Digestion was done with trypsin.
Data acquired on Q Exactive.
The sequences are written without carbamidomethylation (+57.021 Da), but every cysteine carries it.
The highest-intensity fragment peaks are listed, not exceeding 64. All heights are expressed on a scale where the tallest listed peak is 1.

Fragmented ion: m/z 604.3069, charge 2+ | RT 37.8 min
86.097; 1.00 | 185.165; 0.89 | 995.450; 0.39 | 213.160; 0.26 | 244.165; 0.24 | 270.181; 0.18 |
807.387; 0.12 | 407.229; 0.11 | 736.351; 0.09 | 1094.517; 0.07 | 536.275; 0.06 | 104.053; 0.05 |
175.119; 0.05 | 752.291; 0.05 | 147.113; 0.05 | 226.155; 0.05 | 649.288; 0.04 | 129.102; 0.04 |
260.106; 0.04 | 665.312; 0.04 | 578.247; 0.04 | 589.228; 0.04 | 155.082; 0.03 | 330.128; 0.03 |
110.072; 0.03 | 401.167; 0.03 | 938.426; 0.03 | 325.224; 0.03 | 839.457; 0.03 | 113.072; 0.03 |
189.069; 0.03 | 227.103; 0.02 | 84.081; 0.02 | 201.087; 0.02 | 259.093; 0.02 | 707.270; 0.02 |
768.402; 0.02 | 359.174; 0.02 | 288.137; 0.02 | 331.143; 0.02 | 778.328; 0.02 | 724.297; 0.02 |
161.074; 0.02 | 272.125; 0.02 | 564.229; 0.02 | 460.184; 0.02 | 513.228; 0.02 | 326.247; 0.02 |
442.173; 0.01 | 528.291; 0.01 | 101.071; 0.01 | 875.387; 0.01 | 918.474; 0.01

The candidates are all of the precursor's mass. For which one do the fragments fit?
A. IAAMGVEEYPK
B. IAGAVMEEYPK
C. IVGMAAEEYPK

Option C: IVGMAAEEYPK.

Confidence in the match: 0.99
Identified fragments:
147.113: y1 +K
244.165: y2 +P
407.229: y3 +Y
536.275: y4 +E
665.312: y5 +E
736.351: y6 +A
807.387: y7 +A
938.426: y8 +M
995.450: y9 +G
1094.517: y10 +V
213.160: b2 +IV
270.181: b3 +G
129.102: y1-H2O
226.155: y2-H2O
185.165: a2
161.074: internal-GM-CO
189.069: internal-GM
201.087: internal-AE
259.093: internal-EE
260.106: internal-GMA
272.125: internal-AAE
288.137: internal-VGM
330.128: internal-AEE
331.143: internal-GMAA
359.174: internal-VGMA
401.167: internal-AAEE
84.081: Imm-K-NH3
86.097: Imm-L/I
104.053: Imm-M